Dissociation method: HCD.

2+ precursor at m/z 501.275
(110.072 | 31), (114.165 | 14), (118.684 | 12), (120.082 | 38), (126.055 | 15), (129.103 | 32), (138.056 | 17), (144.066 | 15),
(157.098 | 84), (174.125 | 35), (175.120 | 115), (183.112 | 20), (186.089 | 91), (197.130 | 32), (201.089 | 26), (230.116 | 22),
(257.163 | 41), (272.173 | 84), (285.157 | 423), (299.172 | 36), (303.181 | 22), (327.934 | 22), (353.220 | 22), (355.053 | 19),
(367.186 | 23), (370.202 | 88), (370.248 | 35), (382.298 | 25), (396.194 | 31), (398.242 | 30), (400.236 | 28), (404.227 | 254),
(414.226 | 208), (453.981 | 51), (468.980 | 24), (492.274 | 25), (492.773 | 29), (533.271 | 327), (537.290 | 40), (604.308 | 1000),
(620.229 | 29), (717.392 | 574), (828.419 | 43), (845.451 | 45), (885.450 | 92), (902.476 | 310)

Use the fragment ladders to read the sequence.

The precursor ion at m/z 501.275 carries charge 2+, so its neutral mass is 1000.535 Da.

y fragments, read from the C-terminus, starting with one water and one proton (19.018):
y1 175.120: +156.102 = R
y2 303.181: +128.061 = Q
y3 404.227: +101.046 = T
y4 533.271: +129.044 = E
y5 604.308: +71.037 = A
y6 717.392: +113.084 = L/I
y7 845.451: +128.059 = Q
y8 902.476: +57.025 = G
MH+ exceeds the last y ion by 99.07, corresponding to V

b ions: N-terminus first, starting mass one proton (1.007):
b(n) 157.098: +156.091 = a gap (could be R, or G + V, in either order)
b(n) 285.157: +128.059 = Q
b(n) 398.242: +113.085 = L/I

matched_peptide = VGQLAETQR; calculated_mass = 1000.530 Da. The mass differences alone cannot distinguish L from I.

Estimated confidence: very strong, 99%
Peak identities: 129.10 a2, 157.10 b2, 175.12 y1, 186.09 internal GQ, 201.09 internal AE, 230.12 internal TQ, 257.16 a3, 285.16 b3, 299.17 internal GQL, 303.18 y2, 370.25 a4, 398.24 b4, 404.23 y3, 414.23 y7-H2O++, 492.27 precursor-H2O++, 492.77 precursor-H2O++ iso1, 533.27 y4, 604.31 y5, 717.39 y6, 828.42 y7-NH3, 845.45 y7, 885.45 y8-NH3, 902.48 y8